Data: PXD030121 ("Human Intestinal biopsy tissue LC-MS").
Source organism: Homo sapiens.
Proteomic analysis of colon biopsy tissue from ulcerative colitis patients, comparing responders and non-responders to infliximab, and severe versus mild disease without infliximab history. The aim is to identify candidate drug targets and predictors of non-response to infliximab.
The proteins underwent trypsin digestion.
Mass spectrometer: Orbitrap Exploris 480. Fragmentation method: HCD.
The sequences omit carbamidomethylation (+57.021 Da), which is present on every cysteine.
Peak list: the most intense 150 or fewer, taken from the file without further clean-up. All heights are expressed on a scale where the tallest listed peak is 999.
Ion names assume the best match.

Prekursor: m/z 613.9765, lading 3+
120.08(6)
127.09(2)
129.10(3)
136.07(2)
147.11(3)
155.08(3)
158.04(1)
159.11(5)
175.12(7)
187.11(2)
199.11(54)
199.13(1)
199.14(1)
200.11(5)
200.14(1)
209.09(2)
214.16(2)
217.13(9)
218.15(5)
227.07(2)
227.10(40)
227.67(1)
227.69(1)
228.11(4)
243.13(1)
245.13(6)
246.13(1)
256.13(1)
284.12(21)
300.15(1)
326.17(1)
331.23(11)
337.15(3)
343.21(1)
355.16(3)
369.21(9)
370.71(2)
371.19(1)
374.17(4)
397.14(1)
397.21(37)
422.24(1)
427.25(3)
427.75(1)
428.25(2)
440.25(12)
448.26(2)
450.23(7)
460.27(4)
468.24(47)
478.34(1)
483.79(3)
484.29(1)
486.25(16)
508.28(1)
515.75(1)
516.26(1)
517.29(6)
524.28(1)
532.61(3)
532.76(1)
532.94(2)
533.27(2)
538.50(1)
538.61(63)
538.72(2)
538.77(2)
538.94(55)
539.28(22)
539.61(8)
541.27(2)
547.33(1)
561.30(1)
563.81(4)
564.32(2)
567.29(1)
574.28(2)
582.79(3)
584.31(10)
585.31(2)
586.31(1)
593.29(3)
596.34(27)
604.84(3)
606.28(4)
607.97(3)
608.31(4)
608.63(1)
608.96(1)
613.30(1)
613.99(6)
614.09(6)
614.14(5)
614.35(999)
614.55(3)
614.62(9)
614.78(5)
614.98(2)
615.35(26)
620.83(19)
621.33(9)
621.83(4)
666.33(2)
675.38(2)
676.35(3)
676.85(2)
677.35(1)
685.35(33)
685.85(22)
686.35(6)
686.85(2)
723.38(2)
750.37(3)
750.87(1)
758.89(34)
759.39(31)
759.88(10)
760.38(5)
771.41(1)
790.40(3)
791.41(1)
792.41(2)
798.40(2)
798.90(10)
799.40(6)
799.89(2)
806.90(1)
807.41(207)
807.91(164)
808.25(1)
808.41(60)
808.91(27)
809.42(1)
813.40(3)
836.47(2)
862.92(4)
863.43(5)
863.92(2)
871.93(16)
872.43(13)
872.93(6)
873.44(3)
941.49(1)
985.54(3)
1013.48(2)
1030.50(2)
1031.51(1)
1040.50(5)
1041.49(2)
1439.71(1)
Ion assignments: 120.08 Imm-F | 127.09 int PG-CO | 155.08 int PG | 175.12 y1 | 199.11 a2 | 200.11 a2 isotope | 209.09 b2-H2O | 217.13 int PF-CO | 227.10 b2 | 228.11 b2 isotope | 245.13 int PF | 246.13 int PF isotope | 256.13 int SPA | 343.21 y3 | 370.71 y7(2+) | 374.17 int EPF | 427.25 y8(2+) | 427.75 y8(2+) isotope | 483.79 y9(2+) | 538.61 y14(3+) | 538.94 y14(3+) isotope | 539.28 y14(3+) 2nd isotope | 539.61 y14(3+) 3rd isotope | 563.81 y10(2+) | 564.32 y10(2+) isotope | 567.29 y6-NH3 | 584.31 y6 | 585.31 y6 isotope | 586.31 y6 2nd isotope | 607.97 p-H2O(3+) | 608.31 p-H2O(3+) isotope | 620.83 y11(2+) | 621.33 y11(2+) isotope | 621.83 y11(2+) 2nd isotope | 685.35 y12(2+) | 685.85 y12(2+) isotope | 686.35 y12(2+) 2nd isotope | 686.85 y12(2+) 3rd isotope | 723.38 y7-NH3 | 750.37 y13-NH3(2+) | 758.89 y13(2+) | 759.39 y13(2+) isotope | 759.88 y13(2+) 2nd isotope | 798.90 y14-NH3(2+) | 799.40 y14-NH3(2+) isotope | 807.41 y14(2+) | 807.91 y14(2+) isotope | 808.41 y14(2+) 2nd isotope | 808.91 y14(2+) 3rd isotope | 836.47 y8-NH3 | 862.92 y15-H2O(2+) | 863.43 y15-H2O(2+) isotope | 863.92 y15-H2O(2+) 2nd isotope | 871.93 y15(2+) | 872.43 y15(2+) isotope | 872.93 y15(2+) 2nd isotope | 873.44 y15(2+) 3rd isotope
Sequence: PEPFENCLLRPGSPAR
Reliability: near certain, 99%
Also possible: none in contention
PTMs: only the fixed ones; Mass error: -1.1 ppm; Matched intensity: 42%; Bond coverage: 12 of 15; Precursor neutral mass: 1838.908 Da; Cleavage: one end was not made by the enzyme; Order not fixed by the main ion series: P11-S13, P14-A15